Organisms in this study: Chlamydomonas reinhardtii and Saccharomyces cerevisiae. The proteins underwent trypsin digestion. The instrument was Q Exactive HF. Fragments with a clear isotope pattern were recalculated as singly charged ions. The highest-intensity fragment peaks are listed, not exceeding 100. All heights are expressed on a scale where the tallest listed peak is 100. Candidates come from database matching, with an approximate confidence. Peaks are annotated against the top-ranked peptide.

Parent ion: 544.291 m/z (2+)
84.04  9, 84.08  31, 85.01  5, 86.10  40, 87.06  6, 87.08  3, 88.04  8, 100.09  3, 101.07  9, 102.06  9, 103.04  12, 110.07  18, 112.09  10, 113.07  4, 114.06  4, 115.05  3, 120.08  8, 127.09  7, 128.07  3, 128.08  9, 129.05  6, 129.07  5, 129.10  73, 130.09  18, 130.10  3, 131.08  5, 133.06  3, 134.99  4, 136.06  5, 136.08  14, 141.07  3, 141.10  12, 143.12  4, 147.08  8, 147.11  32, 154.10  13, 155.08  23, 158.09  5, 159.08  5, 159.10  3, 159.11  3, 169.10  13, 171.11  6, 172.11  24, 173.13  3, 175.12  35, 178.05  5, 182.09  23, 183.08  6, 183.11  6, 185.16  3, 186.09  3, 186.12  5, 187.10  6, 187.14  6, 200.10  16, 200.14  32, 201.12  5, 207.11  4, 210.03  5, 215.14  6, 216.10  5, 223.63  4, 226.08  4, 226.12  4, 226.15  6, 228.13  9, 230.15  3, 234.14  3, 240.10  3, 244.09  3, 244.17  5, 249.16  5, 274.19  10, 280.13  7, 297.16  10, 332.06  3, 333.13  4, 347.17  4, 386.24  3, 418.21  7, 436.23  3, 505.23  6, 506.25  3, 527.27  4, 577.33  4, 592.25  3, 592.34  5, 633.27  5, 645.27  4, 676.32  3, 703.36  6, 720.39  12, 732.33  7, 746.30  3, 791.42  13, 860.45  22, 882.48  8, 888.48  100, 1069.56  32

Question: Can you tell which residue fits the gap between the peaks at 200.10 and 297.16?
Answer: Gap: 97.06 | Match: proline (P) | Residue mass: 97.05

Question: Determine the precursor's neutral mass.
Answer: Mass (neutral) 1086.567 Da, computed as (m/z − 1.00728) × 2.

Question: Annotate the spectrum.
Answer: y1 at 147.11, y6 at 592.34, y7 at 720.39, y8 at 791.42, y9 at 888.48, b2 at 200.10, b3 at 297.16, y1-H2O at 129.10, y1-NH3 at 130.09, y4-H2O at 386.24, y7-NH3 at 703.36, y9-NH3²⁺ at 436.23, b2-H2O at 182.09, b2-NH3 at 183.08, b3-NH3 at 280.13, a1 at 101.07, a2 at 172.11, imm. Q-NH3 at 84.04, imm. K-NH3 at 84.08, imm. L/I at 86.10

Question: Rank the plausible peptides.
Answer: QAPAQSTSGLK - 99%

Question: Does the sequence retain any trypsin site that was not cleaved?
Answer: No, none.

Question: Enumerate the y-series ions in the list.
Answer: y1, y6, y7, y8 and y9.